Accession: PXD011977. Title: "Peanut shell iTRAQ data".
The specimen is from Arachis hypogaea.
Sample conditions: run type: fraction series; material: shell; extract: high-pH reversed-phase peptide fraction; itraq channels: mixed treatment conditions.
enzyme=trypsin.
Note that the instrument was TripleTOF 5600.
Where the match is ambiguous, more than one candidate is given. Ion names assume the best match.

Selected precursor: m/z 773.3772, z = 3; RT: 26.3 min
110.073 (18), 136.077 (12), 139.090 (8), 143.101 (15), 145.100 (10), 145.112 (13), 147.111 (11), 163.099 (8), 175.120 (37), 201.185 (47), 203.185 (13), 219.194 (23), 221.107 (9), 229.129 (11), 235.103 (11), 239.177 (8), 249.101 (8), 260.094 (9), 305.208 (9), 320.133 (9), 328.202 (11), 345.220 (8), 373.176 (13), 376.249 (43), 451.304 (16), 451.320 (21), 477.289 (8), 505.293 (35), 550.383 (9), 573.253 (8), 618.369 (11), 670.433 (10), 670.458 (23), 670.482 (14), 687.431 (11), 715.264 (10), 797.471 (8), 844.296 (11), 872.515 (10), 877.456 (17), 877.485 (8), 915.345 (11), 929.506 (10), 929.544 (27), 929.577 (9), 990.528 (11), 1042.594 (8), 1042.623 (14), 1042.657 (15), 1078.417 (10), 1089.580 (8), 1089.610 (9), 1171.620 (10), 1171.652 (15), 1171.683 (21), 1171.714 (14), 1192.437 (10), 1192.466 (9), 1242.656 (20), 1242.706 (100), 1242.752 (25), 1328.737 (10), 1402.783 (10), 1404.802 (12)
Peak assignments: 451.32 = y1 +K[iTRAQ8plex], 550.38 = y2 +V, 687.43 = y3 +H, 320.13 = b3 +DFG, 715.26 = b6 +EEH, 844.30 = b7 +E, 915.35 = b8 +A, 1078.42 = b9 +Y, 1192.47 = b10 +N, 670.43 = y3-17, 235.10 = a2, 110.07 = immonium H, 136.08 = immonium Y, 305.21 = tag ion
Proposed peptide: DFGEEHEAYNVVLQHVK[iTRAQ8plex]
Probability: 0.95
PTMs: an iTRAQ 8-plex tag on K17; Chemical formula: C97[13C]7H156N27[15N]O32; Monoisotopic mass: 2317.1646 Da; Mass error: -23.6 ppm; Matched intensity: 16%; Bonds covered: 9 of 16; Order not fixed by the main ion series: D1-G3, E4-H6, V11-Q14